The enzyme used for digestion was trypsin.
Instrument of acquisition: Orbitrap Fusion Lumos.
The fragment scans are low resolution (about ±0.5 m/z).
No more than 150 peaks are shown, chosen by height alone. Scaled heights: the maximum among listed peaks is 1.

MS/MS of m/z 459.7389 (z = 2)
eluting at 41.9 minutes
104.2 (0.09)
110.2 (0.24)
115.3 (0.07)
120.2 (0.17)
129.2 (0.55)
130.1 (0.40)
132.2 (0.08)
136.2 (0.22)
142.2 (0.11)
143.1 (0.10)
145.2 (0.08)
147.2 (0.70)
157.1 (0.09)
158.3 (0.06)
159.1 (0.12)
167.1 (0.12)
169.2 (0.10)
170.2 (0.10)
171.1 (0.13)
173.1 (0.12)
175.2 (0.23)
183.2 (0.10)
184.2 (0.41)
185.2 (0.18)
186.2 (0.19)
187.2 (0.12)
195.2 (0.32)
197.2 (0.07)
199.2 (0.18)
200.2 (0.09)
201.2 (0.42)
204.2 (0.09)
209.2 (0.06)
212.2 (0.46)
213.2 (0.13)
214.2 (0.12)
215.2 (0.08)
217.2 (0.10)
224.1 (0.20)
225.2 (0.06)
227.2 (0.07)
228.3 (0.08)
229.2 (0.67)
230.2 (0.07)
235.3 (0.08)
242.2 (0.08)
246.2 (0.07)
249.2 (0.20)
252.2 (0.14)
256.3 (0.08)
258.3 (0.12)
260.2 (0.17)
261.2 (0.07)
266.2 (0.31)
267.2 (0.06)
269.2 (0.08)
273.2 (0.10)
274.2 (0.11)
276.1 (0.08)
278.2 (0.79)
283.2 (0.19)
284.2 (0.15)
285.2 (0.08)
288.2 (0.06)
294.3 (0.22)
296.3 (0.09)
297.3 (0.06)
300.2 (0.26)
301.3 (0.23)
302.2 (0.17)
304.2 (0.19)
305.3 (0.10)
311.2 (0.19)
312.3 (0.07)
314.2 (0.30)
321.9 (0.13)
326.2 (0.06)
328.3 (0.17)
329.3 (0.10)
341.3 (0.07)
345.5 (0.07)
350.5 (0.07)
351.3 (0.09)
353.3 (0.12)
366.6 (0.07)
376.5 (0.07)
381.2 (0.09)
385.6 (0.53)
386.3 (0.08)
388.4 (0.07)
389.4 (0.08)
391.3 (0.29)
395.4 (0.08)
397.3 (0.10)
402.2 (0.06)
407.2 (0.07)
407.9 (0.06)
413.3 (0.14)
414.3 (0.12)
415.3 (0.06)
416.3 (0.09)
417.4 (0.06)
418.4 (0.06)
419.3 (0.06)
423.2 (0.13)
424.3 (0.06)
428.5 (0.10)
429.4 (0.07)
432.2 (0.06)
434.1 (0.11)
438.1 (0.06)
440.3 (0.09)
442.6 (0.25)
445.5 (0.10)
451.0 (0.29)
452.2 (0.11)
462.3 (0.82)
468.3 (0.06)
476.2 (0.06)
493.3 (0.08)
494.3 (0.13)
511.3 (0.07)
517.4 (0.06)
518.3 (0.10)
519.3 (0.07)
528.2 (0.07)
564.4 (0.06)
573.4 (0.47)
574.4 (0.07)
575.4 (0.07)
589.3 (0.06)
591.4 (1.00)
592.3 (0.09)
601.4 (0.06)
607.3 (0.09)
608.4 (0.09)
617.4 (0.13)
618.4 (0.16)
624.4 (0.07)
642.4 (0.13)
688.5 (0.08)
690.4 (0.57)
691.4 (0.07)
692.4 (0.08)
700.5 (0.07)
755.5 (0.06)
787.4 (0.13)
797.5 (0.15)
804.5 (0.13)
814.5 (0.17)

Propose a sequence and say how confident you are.
#1 NNVEALMK | very high, 99%

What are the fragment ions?
147.2 -> y(1) | 278.2 -> y(2) | 391.3 -> y(3) | 462.3 -> y(4) | 591.4 -> y(5) | 690.4 -> y(6) | 804.5 -> y(7) | 229.2 -> b(2) | 328.3 -> b(3) | 528.2 -> b(5) | 129.2 -> y(1)-H2O | 787.4 -> y(7)-NH3 | 212.2 -> b(2)-NH3 | 311.2 -> b(3)-NH3 | 440.3 -> b(4)-NH3 | 511.3 -> b(5)-NH3 | 624.4 -> b(6)-NH3 | 201.2 -> a(2) | 300.2 -> a(3) | 451.0 -> parent-H2O^2 | 104.2 -> M immonium | 592.3 -> y(5) iso1 | 691.4 -> y(6) iso1

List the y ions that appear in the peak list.
y1, y2, y3, y4, y5, y6 and y7.

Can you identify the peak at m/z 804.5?
The ion observed at m/z 804.5 is y(7). It represents the last 7 residues (NVEALMK), charge 1+.